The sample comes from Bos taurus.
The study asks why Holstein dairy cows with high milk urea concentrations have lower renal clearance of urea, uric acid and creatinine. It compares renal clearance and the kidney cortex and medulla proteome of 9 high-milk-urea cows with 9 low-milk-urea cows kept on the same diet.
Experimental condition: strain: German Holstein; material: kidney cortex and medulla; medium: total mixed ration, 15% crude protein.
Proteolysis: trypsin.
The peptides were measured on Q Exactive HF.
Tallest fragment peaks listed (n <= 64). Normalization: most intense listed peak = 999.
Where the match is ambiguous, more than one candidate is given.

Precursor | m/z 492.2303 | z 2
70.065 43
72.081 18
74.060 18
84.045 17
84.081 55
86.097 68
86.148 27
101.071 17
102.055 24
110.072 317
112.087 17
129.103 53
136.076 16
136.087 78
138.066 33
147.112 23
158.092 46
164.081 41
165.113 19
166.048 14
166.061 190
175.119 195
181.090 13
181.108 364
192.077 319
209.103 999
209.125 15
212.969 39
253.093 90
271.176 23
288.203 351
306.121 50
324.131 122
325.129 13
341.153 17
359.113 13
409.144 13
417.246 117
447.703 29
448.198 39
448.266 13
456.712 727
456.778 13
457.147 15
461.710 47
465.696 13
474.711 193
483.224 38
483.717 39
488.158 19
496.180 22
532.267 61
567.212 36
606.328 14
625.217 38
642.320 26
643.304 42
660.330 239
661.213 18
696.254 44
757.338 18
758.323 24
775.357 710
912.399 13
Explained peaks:
y1 +R 175.119
y2 +I 288.203
y3 +E 417.246
y4 +D 532.267
y5 +Q 660.330
y6 +D 775.357
y7 2+ +H 456.712
b2 +AH 209.103
b3 +D 324.131
b5 +QD 567.212
b6 +E 696.254
y1-NH3 158.092
y2-NH3 271.176
y5-H2O 642.320
y5-NH3 643.304
y7-H2O 2+ 447.703
y7-NH3 2+ 448.198
b3-H2O 306.121
a2 181.108
p-H2O 2+ 483.224
p-NH3 2+ 483.717
int HD 253.093
int DQDE 488.158
int HDQD 496.180
immonium E-H2O 84.045
immonium L/I 86.097
immonium Q 101.071
immonium E 102.055
immonium H 110.072
immonium R-NH3 112.087
ID: AHDQDEIR
Estimated confidence: very high, 99%
Runners-up: none in contention
Modified residues: none
Molecular formula: C39H62N14O16
Calculated monoisotopic mass: 982.4468 Da
Explained intensity: 77%
Cleavages seen: 7 of 7
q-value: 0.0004
Neutral mass: 982.446 Da
Peptide ends: one end was not made by the enzyme
Order not fixed by the main ion series: none